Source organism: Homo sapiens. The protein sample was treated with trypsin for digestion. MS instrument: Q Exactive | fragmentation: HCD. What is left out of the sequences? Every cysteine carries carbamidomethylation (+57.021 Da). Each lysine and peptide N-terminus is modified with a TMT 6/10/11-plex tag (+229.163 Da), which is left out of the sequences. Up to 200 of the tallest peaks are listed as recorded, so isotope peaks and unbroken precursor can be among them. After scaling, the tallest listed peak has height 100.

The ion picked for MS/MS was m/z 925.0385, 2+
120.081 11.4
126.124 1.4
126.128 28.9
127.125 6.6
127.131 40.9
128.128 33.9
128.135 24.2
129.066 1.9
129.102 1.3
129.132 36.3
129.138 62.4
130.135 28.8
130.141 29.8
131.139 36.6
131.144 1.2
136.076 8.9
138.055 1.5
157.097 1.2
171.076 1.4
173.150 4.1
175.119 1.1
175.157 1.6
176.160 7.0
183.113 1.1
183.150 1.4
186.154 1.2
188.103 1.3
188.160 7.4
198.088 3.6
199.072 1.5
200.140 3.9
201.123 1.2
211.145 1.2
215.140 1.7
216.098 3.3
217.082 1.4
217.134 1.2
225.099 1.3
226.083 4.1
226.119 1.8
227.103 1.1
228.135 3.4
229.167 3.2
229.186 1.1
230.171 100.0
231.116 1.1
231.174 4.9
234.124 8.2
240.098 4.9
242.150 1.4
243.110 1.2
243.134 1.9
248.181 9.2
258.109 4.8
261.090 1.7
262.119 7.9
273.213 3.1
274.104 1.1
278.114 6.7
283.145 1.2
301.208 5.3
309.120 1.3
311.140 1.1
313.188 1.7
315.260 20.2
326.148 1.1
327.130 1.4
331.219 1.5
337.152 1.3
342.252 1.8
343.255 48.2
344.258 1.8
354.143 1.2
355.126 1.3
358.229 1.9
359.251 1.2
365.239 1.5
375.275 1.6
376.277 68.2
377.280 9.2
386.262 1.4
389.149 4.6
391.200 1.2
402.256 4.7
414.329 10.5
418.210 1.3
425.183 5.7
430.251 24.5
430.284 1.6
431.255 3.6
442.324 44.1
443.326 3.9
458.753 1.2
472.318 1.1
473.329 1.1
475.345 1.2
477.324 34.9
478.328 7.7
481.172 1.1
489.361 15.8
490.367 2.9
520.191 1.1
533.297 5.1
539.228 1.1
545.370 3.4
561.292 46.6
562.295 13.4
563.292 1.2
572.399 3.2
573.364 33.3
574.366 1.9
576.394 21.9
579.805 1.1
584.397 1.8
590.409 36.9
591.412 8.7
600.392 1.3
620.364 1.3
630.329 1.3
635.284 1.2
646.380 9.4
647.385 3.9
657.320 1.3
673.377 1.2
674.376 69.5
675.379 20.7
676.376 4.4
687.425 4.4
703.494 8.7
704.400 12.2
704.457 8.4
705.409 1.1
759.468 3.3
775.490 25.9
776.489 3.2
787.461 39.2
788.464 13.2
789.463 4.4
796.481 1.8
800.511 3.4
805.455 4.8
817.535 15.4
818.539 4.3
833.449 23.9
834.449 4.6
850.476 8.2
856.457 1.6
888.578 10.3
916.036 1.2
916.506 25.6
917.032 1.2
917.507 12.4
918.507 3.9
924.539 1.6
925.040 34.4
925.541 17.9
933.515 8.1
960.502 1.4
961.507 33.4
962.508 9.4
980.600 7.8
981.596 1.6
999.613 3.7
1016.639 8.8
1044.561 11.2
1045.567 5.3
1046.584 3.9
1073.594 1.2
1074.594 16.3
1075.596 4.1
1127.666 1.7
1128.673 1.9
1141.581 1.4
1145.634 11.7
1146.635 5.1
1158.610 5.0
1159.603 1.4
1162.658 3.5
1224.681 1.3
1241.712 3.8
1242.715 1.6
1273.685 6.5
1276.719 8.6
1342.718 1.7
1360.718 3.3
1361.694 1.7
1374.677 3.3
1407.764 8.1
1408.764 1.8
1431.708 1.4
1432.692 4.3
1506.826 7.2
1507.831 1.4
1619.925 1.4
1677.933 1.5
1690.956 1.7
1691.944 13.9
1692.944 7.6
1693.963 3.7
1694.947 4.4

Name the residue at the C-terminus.
Lysine, written K.

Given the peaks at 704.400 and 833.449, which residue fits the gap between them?
A difference of 129.049 is observed; it matches glutamate (E), residue mass 129.043.

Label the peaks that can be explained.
{"376.277": "y(1)", "489.361": "y(2)", "576.394": "y(3)", "704.457": "y(4)", "775.490": "y(5)", "888.578": "y(6)", "1016.639": "y(7)", "1276.719": "y(9)", "1407.764": "y(10)", "1506.826": "y(11)", "343.255": "b(1)", "442.324": "b(2)", "573.364": "b(3)", "704.400": "b(4)", "833.449": "b(5)", "961.507": "b(6)", "1074.594": "b(7)", "1145.634": "b(8)", "1273.685": "b(9)", "1360.718": "b(10)", "359.251": "y(1)-NH3", "687.425": "y(4)-NH3", "999.613": "y(7)-NH3", "1127.666": "y(8)-H2O", "1342.718": "b(10)-H2O", "315.260": "a(1)", "414.329": "a(2)", "545.370": "a(3)", "805.455": "a(5)", "933.515": "a(6)", "916.036": "precursor-H2O++", "925.040": "precursor++", "183.113": "internal SL-H2O", "188.103": "internal QS-CO", "198.088": "internal QS-H2O", "201.123": "internal SL", "216.098": "internal QS", "231.116": "internal VM", "240.098": "internal EQ-H2O", "242.150": "internal QI", "258.109": "internal EQ", "261.090": "internal ME", "313.188": "internal QIA", "389.149": "internal MEQ", "520.191": "internal MMEQ", "230.171": "cleaved tag", "126.124": "reporter", "126.128": "reporter", "127.125": "reporter", "127.131": "reporter", "128.128": "reporter", "128.135": "reporter", "129.132": "reporter", "129.138": "reporter", "130.135": "reporter", "130.141": "reporter", "131.139": "reporter", "131.144": "reporter", "231.174": "cleaved tag 13C", "344.258": "b(1) 13C", "377.280": "y(1) 13C", "443.326": "b(2) 13C", "490.367": "y(2) 13C", "574.366": "b(3) 13C", "705.409": "b(4) 13C", "776.489": "y(5) 13C", "834.449": "b(5) 13C", "925.541": "precursor++ 13C", "962.508": "b(6) 13C", "1075.596": "b(7) 13C", "1128.673": "y(8)-H2O 13C", "1146.635": "b(8) 13C", "1408.764": "y(10) 13C", "1507.831": "y(11) 13C"}

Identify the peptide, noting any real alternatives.
LVMMEQIAQSLK - 99%